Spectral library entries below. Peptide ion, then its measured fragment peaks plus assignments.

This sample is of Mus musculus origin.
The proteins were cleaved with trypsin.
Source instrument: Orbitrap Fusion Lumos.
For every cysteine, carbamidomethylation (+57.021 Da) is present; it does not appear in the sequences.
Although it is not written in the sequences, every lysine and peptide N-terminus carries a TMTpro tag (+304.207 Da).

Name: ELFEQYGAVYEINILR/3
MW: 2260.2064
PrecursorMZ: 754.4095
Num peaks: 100
110.0709 14
119.0487 4
120.0804 59 imm(F)
136.0753 82 imm(Y)
143.1174 4
158.0920 5 y1-17
159.0912 10
167.0812 4
173.1282 5
175.1185 28 y1
181.5878 8
183.1123 6
183.1488 5
197.1282 4
200.1389 6 internal IN-28
201.1229 9
211.1437 4
212.1025 11
213.0864 5
215.1385 7
221.0916 9 internal YG
227.1022 6
228.1338 12 internal IN
230.1697 25
235.1439 6
240.0974 15 internal EQ-18
242.1495 5
247.1071 5
258.1078 9 internal EQ
271.1759 7 y2-17
277.1177 10 internal FE
288.2023 7 y2
292.1289 6 internal QY
293.1126 11 internal YE
296.1966 10
305.2140 27 whole tag
323.2248 12
325.1867 5
341.2182 6 internal INI
349.1507 6 internal QYG
357.1761 5 internal EIN
388.2875 9
401.2861 5 y3
404.2829 5
406.2616 7 a1
418.2979 18
434.2562 38 b1
450.2848 13
451.3195 61
476.2589 5
492.2925 7
498.3031 5 y4-17
508.3410 11
514.3139 6
515.3293 11 y4
519.3456 8 a2
520.2398 8 internal YEIN
522.3568 5
547.3406 88 b2
548.3727 75
557.7902 6
563.8480 7
564.4033 7
628.4135 34 y5
633.3221 4
637.3818 5
661.4565 7
666.4135 15 a3
694.4088 100 b3
723.3998 4
757.4562 35 y6
795.4545 7 a4
823.4515 75 b4
840.4781 8
863.4856 4
873.4660 4
899.5628 5
920.5187 100 y7
923.5142 5 a5
933.4987 8 b5-18
951.5093 66 b5
963.5060 5
1019.5869 40 y8
1073.5784 13
1090.6226 16 y9
1098.6921 6
1147.6458 53 y10
1159.6663 10
1171.5944 10 b7
1183.6552 13
1187.6609 5
1215.7065 6
1242.6277 4 b8
1279.7140 4
1310.7087 23 y11
1328.7946 5
1352.7502 29
1373.7555 16
1436.8572 6
1443.8154 13
Estimated confidence: 99%

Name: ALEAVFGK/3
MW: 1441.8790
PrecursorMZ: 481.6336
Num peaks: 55
120.0806 82 imm(F)
136.0755 2
143.1177 2
158.1385 1
158.1448 1
159.1482 4
161.1485 2
162.1519 4
169.0970 1
177.1020 3 internal FG-28
205.0969 3 internal FG
219.1490 3
230.1700 10
232.1766 1
235.1186 1
276.1341 2
305.2144 22 whole tag
309.6925 2
328.2085 2 y3^2+
335.2249 21
336.2282 27
348.2564 5 a1
375.2484 2
376.2516 26 b1
388.2877 3
406.2620 6
418.2984 4
450.3170 1
451.3198 22 y1
461.3405 3 a2
488.3327 2
489.3352 30 b2
501.3355 2
507.3385 5
508.3413 86 y2
519.3459 16
531.3823 3
566.3698 1
590.3830 8 a3
604.3619 2
616.3987 2
617.3759 5
618.3780 100 b3
644.4664 1
654.4067 2
655.4097 38 y3
659.4409 4
661.4202 10 a4
671.4041 1 b4-18
687.4357 9
688.4127 5
689.4149 100 b4
754.4774 2 y4
760.4882 5 a5
788.4831 19 b5
Estimated confidence: 99%

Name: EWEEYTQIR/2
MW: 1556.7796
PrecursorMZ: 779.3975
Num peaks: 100
110.0709 10
112.0866 2 imm(R-17)
115.0862 2
116.0703 3
120.0805 6
136.0753 14 imm(Y)
140.0816 2
155.0809 2
158.0920 8 y1-17
159.0914 7 imm(W)
169.0969 2
170.0600 2
173.1489 3
175.1132 3
175.1186 29 y1
178.1661 3
186.1234 2
197.1287 2
201.1229 4
207.7550 2
212.1021 2
213.0866 2
219.1154 5
226.1180 2
227.1023 2
230.0598 2
230.1133 4
230.1697 25
232.1763 6
233.0954 4
240.1336 8
241.0812 2
255.1446 6
261.0899 5
271.1758 6 y2-17
272.1709 6
288.2025 10 y2
304.2305 4
305.2139 32 whole tag
316.1281 5
321.1877 5
323.1696 3
323.2243 10
325.2228 4
353.2177 7
376.2505 3
377.7299 3
388.2874 6
390.3030 38
393.1756 3
406.2621 4 a1
416.2614 3 y3
418.2979 52
433.2729 3
434.2565 17 b1
445.1705 3
451.3196 10
453.2886 3
457.3452 3
457.7448 7
498.2773 3
501.3348 30
504.2077 3
504.3082 2
514.2984 2
546.3939 4
562.3163 2
565.3332 26
572.4088 13
579.3784 2
592.3250 4
600.4028 22
636.4070 8
641.3688 3
662.3835 2
664.4009 10
680.3719 13 y5
705.4108 3
706.4132 5
707.3911 2
710.4191 8
711.4216 11
715.4662 23
735.3851 7
737.4537 2
749.3777 10 b3
809.4126 6 y6
810.4172 8
852.5091 4
878.4188 16 b4
897.4376 2
938.4537 2 y7
1042.4891 3
1123.6637 10
1124.5345 15 y8
1383.7633 11
1384.6383 18
1401.6611 100
1401.7917 98
1427.7869 3
Estimated confidence: 99%

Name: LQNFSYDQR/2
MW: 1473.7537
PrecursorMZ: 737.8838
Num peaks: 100
110.0709 10
112.0866 3 imm(R-17)
115.0864 2
116.0703 3
120.0804 8 imm(F)
125.1153 1
136.0754 7 imm(Y)
142.1223 2
143.1193 1
144.1226 2
144.1291 2
146.1296 2
147.1392 2
148.1362 2
154.0608 2
155.0810 2
157.1079 3 y1-18
158.0921 6 y1-17
171.0874 2
175.1186 25 y1
181.5878 4
182.0806 2
195.0875 3
216.0975 5 internal DQ-28
223.1077 2
226.0818 4
226.1181 3
227.1022 2
228.1545 2
230.1624 1
230.1699 12
232.1765 4
234.1235 2
241.1296 2
242.1497 3
243.1086 4 internal QN
244.0925 4 internal DQ
244.1292 2
251.0988 3
267.1578 3
268.1400 6
269.1241 5
285.1666 6 y2-18
286.1506 15 y2-17
303.1772 100 y2
305.2141 14 whole tag
308.1708 2
323.1313 3
323.2247 8
345.1550 2
371.0880 2
373.1510 2
384.1505 3
388.2880 2
390.3035 7 a1
401.1770 2 y3-17
418.2035 2 y3
418.2982 14 b1
432.1882 2
432.2414 4
434.2557 2
442.1719 3
450.2535 2
451.3198 7
460.1826 2
499.2961 3
512.8177 4
545.3250 3
546.3569 7 b2
570.3804 2
598.3885 3
615.3454 2
615.3783 2
616.3595 2
619.3362 3
619.3745 1
660.4000 9 b3
668.3002 3 y5
728.9175 2
744.4174 2
779.4731 2 a4
807.4686 3 b4
815.3670 4 y6
859.4523 2
894.4998 3 b5
912.3837 4 y7-17
929.4101 5 y7
1016.4672 4
1040.4445 2 y8-17
1057.4672 4 y8
1172.5913 4 b7
1227.5758 2
1245.5929 3
1297.6001 2
1300.6152 15
1301.7191 1
1303.6122 3
1318.6384 88
1344.6270 2
1348.6390 1
Estimated confidence: 99%